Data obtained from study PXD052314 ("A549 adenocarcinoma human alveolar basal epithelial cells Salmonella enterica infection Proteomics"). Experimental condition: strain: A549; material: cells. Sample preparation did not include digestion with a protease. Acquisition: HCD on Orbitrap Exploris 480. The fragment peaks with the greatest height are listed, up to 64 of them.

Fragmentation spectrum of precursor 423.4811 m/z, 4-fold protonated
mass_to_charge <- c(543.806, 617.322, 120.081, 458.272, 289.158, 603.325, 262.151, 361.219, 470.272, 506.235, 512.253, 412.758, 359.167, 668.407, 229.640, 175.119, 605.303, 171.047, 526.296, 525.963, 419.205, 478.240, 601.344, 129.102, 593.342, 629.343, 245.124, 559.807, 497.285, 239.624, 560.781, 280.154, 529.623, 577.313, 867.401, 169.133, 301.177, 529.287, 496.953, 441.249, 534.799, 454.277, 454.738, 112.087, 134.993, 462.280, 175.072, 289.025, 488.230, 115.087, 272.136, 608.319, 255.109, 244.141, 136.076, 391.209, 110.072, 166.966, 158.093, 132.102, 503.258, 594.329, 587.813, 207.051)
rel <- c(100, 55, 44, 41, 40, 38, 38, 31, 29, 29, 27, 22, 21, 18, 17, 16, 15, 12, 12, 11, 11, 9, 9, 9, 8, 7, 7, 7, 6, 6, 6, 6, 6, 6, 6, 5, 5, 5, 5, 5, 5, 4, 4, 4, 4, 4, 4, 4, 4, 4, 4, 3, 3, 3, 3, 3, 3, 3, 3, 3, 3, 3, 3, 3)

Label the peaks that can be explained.
| m/z | ion |
|---|---|
| 112.09 | immonium R-NH3 |
| 120.08 | immonium F |
| 158.09 | y1-NH3 |
| 175.07 | a2 |
| 175.12 | y1 |
| 229.64 | y4²⁺ |
| 244.14 | y2-H2O |
| 245.12 | y2-NH3 |
| 262.15 | y2 |
| 272.14 | internal DR |
| 359.17 | b3 |
| 361.22 | y3 |
| 391.21 | internal SRF |
| 412.76 | y7²⁺ |
| 419.21 | internal FDR |
| 441.25 | y4-NH3 |
| 458.27 | y4 |
| 470.27 | y8²⁺ |
| 478.24 | a4 |
| 488.23 | b4-H2O |
| 496.95 | y12³⁺ |
| 497.29 | y12³⁺ 13C |
| 506.24 | b4 |
| 512.25 | b8²⁺ |
| 525.96 | y13³⁺ |
| 526.30 | y13³⁺ 13C |
| 534.80 | y9-H2O²⁺ |
| 543.81 | y9²⁺ |
| 560.78 | b9²⁺ |
| 577.31 | a5 |
| 593.34 | y10²⁺ |
| 605.30 | b5 |
| 608.32 | b10-H2O²⁺ |
| 617.32 | b10²⁺ |
| 668.41 | y6 |
| 867.40 | b7 |

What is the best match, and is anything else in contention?
DSRFVFDRPLPVSR
Match confidence: 99%

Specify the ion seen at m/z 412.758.
What appears at m/z 412.758 is y7²⁺, namely the last 7 residues (RPLPVSR), charge 2+.

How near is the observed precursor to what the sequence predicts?
A theoretical m/z of 423.4810 puts the error at +0.1 ppm.

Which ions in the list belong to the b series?
b3, b4, b5, b7, b8, b9 and b10.

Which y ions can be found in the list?
y1, y2, y3, y4, y6, y7, y8, y9, y10, y12 and y13.